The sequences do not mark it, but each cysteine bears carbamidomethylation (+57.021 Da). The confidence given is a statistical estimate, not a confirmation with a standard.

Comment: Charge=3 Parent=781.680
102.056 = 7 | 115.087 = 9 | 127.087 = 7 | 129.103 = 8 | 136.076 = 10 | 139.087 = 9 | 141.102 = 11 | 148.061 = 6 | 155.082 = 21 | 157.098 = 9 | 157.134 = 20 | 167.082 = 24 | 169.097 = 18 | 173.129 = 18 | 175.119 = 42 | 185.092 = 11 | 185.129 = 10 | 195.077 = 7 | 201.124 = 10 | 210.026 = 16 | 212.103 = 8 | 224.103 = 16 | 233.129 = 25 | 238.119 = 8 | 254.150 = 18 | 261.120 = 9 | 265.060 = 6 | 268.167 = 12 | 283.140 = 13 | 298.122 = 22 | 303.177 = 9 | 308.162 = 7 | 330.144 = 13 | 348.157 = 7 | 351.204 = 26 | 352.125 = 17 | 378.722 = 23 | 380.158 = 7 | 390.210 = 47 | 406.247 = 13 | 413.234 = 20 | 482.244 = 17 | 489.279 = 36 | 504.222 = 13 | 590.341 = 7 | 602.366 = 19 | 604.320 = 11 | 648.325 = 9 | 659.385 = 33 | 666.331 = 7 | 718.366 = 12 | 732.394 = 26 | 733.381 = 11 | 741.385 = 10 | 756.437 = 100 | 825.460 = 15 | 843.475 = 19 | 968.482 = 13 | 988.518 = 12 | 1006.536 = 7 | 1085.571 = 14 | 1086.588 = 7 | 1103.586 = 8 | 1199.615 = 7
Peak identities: 175.119 is y1 +R, 303.177 is y2 +Q, 390.210 is y3 +S, 489.279 is y4 +V, 602.366 is y5 +L, 659.385 is y6 +G, 756.437 is y7 +P, 378.722 is y7 2+, 185.129 is b2 +AI, 352.125 is b3 +S(ph), 825.460 is y8-H3PO4, 413.234 is y8-H3PO4 2+, 988.518 is y9-H3PO4, 1085.571 is y10-H3PO4, 1199.615 is y12-H3PO4, 741.385 is y15-H3PO4 2+, 254.150 is b3-H3PO4, 351.204 is b4-H3PO4, 482.244 is b5-H3PO4, 666.331 is b7-H3PO4, 157.134 is a2, 127.087 is int. GP-CO, 141.102 is int. PA-CO, 155.082 is int. GP, 157.098 is int. PS-CO, 167.082 is int. PS-H2O, 169.097 is int. PA, 185.092 is int. PS, 212.103 is int. GGP, 265.060 is int. S(ph)P, 268.167 is int. PGL, 283.140 is int. PAN, 136.076 is imm(Y)
Potential peptides:
#1 AIS(ph)PMPSPANGGPYS(ph)PGLVSQR, probability 85%
#2 AIS(ph)PMPS(ph)PANGGPYSPGLVSQR, probability 10%
These differ only in where the modification sits.
PTMs: phosphorylation on S3 and phosphorylation on S15
Molecular formula: C95H153N27O36P2S
Calculated monoisotopic mass: 2342.0167 Da
Matched intensity: 64%
Bonds covered: 9 of 21
From protein: Glucan synthesis regulatory protein (cot-2, P38678)
Residues: 76-97
Species: Neurospora crassa
Precursor neutral mass: 2342.018 Da
Residues whose order the peaks leave open: A1-I2, P4-S15

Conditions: This one is from Neurospora crassa. The protease here was trypsin. MS used: Q Exactive.